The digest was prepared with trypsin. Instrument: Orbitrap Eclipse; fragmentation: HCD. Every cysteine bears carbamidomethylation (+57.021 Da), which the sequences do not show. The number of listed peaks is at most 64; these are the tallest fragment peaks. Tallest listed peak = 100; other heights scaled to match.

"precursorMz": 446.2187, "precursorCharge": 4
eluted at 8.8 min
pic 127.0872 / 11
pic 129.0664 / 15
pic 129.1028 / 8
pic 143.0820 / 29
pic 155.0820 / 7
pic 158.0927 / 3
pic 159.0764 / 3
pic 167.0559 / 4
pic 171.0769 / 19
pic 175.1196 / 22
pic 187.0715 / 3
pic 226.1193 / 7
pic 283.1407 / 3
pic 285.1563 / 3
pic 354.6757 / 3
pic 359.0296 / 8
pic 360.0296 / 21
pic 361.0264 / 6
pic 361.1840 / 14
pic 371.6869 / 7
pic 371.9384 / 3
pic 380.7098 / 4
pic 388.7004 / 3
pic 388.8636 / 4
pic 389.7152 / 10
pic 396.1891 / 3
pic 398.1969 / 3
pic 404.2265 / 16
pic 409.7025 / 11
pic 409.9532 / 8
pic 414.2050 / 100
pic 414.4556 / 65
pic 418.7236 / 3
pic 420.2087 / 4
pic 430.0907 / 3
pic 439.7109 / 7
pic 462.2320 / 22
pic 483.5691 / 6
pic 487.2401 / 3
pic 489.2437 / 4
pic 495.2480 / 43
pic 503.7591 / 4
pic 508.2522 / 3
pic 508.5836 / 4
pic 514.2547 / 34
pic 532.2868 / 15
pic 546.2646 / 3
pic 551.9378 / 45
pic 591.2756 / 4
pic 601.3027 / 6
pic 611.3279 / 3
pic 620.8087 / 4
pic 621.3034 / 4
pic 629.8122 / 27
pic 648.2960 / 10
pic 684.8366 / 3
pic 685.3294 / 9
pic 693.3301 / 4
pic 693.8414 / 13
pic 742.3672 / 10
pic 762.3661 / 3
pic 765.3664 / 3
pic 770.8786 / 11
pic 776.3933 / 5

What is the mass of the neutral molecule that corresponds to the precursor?
Applying (m/z − 1.00728) × 4 yields 1780.846 Da.

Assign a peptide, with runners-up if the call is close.
GAP(+15.99)GPQGPRGDKGETGER
Estimated confidence: 0.85

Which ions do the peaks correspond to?
127.09 = internal GP-CO, 129.07 = b2, 143.08 = internal P(+15.99)G-CO, 155.08 = internal GP, 158.09 = y1-NH3, 159.08 = internal TG, 171.08 = internal P(+15.99)G, 175.12 = y1, 187.07 = internal GE, 226.12 = internal PQ, 283.14 = internal GPQ, 361.18 = y3, 388.70 = y7^2, 396.19 = b5, 414.21 = y16^4, 414.46 = y16^4 M+1, 420.21 = y12^3, 462.23 = y4, 495.25 = y14^3, 514.25 = y15^3, 551.94 = y16^3, 591.28 = y5, 601.30 = y11^2, 611.33 = internal PRGDKG, 620.81 = y12-H2O^2, 621.30 = y12-NH3^2, 629.81 = y12^2, 648.30 = y6, 684.84 = y13-H2O^2, 685.33 = y13-NH3^2, 693.84 = y13^2, 742.37 = y14^2, 762.37 = y15-NH3^2, 770.88 = y15^2, 776.39 = y7